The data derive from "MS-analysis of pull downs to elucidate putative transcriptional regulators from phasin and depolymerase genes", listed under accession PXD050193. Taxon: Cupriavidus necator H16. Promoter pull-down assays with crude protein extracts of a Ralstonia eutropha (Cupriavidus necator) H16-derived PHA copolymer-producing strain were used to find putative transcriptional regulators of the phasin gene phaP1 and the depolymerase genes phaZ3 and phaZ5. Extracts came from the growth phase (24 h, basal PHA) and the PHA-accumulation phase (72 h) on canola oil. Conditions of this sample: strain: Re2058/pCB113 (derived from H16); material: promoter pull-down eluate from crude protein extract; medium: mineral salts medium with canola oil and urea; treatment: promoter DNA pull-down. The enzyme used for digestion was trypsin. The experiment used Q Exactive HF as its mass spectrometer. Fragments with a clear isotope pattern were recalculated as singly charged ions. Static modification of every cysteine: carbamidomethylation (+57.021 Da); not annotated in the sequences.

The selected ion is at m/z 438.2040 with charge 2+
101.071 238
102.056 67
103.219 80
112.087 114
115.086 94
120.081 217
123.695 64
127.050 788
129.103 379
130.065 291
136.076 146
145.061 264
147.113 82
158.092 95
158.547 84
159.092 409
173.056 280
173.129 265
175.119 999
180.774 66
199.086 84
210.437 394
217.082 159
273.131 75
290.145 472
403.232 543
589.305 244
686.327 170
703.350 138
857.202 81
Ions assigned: y1 +R = 175.119; y2 +D = 290.145; y3 +I = 403.232; y4 +W = 589.305; y5 +N = 703.350; b2 +GD = 173.056; y1-NH3 = 158.092; y5-NH3 = 686.327; a2 = 145.061; R-NH3 immonium = 112.087; W immonium = 159.092
Candidate peptides:
  GDNWIDR	confident, 99%
Mass error: +0.1 ppm
Bonds covered: 5 of 6
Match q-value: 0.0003
Neutral mass: 874.393 Da
Order not shown by the fragments: G1-D2